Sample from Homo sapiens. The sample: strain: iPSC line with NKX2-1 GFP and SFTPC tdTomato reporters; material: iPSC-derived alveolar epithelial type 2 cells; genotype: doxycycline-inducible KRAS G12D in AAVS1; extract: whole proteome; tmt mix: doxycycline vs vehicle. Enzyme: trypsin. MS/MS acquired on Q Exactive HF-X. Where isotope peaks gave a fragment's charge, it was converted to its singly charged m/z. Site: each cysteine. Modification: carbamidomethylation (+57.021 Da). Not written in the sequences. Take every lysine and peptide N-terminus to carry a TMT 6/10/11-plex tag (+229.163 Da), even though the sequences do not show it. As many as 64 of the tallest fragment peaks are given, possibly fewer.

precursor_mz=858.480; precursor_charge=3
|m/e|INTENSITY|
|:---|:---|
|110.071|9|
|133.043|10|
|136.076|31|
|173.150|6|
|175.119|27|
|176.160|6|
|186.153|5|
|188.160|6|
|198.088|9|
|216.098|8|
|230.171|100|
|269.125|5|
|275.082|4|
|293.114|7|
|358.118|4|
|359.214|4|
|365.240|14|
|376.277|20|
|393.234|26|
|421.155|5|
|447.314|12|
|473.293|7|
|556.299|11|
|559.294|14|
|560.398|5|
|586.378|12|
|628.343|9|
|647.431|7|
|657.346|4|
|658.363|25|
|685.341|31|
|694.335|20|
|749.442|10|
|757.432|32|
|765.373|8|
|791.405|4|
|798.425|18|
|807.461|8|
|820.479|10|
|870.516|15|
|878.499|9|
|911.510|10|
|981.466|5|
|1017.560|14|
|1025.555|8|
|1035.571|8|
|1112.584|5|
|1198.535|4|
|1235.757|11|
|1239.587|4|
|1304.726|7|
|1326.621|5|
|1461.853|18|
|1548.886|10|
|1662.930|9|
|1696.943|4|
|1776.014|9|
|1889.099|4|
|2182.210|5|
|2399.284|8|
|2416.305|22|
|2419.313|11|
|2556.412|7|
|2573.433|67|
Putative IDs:
1. YYEILNSPEKACSLAK [0.99]
Calculated mass: 2572.4179 Da
Matched intensity: 55%
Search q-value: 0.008
Precursor neutral mass: 2572.418 Da
Cleavage: one end was not made by the enzyme
Order not shown by the fragments: P8-E9
Peak assignments:
C(cam) immonium 133.04
Y immonium 136.08
cleaved tag 230.17
a1 365.24
y1 376.28
b1 393.23
y2 447.31
b2 556.30
y3 560.40
y4 647.43
a3 657.35
b3 685.34
b4 798.43
y5 807.46
y6 878.50
b5 911.51
b6 1025.56
b7 1112.58
y7 1235.76
y9 1461.85
y10 1548.89
y11 1662.93
y12 1776.01
y13 1889.10
precursor 2573.43